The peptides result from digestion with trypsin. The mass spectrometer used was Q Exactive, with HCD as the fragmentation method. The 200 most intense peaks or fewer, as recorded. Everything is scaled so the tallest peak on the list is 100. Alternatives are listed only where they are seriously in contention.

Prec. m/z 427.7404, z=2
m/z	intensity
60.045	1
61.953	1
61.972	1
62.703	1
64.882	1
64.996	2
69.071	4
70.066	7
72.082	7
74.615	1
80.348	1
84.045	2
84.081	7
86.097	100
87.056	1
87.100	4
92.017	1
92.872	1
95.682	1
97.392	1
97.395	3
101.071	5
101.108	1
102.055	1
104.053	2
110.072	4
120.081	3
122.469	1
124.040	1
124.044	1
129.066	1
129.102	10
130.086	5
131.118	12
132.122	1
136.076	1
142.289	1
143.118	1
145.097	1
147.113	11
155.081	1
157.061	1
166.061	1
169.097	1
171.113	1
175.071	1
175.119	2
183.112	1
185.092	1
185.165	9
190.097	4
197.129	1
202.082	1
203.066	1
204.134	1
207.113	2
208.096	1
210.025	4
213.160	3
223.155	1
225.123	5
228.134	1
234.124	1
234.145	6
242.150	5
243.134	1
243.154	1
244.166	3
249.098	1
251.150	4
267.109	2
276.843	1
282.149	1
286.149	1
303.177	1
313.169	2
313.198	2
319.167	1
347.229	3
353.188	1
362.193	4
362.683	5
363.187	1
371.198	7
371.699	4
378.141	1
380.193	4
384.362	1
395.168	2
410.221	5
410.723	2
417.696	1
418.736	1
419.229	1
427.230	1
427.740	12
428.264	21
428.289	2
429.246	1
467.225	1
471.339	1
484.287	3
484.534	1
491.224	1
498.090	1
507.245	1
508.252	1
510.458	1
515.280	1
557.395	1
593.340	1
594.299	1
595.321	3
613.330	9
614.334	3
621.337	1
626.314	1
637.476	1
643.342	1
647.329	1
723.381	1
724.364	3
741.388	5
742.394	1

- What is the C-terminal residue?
  Lysine, written K.

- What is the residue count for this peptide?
  The peptide is 7 residues long.

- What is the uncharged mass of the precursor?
  Neutral mass = 2 × (m/z − 1.00728) = 853.466 Da.

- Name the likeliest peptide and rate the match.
  IQEHLSK - 99%

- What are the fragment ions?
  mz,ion
60.045,Imm-S
84.045,Imm-E-H2O
84.081,Imm-K-NH3
86.097,Imm-L/I
87.100,Imm-L/I iso1
101.071,Imm-Q
101.108,Imm-K
102.055,Imm-E
110.072,Imm-H
129.102,y1-H2O
130.086,y1-NH3
147.113,y1
223.155,int HL-CO
225.123,b2-NH3
234.145,y2
242.150,b2
243.154,b2 iso1
249.098,int EH-H2O
251.150,int HL
267.109,int EH
347.229,y3
362.193,y6-H2O^2
362.683,y6-NH3^2
363.187,y6-NH3^2 iso1
380.193,int EHL
395.168,int QEH
418.736,prec-H2O^2
419.229,prec-NH3^2
427.740,prec^2
467.225,int EHLS
484.287,y4
491.224,b4-NH3
508.252,b4
593.340,a5
595.321,y5-H2O
613.330,y5
614.334,y5 iso1
621.337,b5
723.381,y6-H2O
724.364,y6-NH3
741.388,y6
742.394,y6 iso1